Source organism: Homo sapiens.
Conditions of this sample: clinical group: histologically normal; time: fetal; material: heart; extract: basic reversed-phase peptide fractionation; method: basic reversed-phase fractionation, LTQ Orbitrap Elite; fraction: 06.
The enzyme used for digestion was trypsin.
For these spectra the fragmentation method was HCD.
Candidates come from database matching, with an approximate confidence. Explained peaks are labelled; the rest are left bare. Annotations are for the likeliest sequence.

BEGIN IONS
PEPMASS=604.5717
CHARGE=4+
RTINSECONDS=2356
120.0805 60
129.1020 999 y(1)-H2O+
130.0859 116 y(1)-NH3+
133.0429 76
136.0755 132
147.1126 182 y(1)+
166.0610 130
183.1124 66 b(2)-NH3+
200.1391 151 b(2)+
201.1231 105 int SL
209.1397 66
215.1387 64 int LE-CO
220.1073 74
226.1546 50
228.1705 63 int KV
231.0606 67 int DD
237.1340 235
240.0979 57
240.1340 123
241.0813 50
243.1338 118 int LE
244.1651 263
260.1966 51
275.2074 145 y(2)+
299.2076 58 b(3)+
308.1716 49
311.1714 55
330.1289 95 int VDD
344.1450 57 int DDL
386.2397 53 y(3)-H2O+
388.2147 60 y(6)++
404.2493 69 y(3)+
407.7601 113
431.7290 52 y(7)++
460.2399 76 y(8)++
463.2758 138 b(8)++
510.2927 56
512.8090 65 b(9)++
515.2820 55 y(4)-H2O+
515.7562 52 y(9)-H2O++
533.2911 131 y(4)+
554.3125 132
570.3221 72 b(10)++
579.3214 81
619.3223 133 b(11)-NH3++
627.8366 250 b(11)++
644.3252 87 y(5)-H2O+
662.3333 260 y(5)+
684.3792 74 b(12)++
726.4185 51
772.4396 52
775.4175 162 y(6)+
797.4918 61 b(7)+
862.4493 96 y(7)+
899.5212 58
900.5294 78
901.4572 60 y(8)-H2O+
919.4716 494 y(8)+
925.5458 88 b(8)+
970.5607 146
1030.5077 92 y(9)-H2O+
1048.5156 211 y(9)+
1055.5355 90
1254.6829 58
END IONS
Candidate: AKVKLEQQVDDLEGSLEQ(deam)EKK, secure
Modified residues: deamidation on Q18 | Mass error: +1.5 ppm | Explained intensity: 68% | From protein: Myosin-7 (MYH7, P12883) | Location: 1023-1043 | Species: Homo sapiens | Observed mass: 2414.258 Da | Residues whose order the peaks leave open: A1-K2, K4-Q7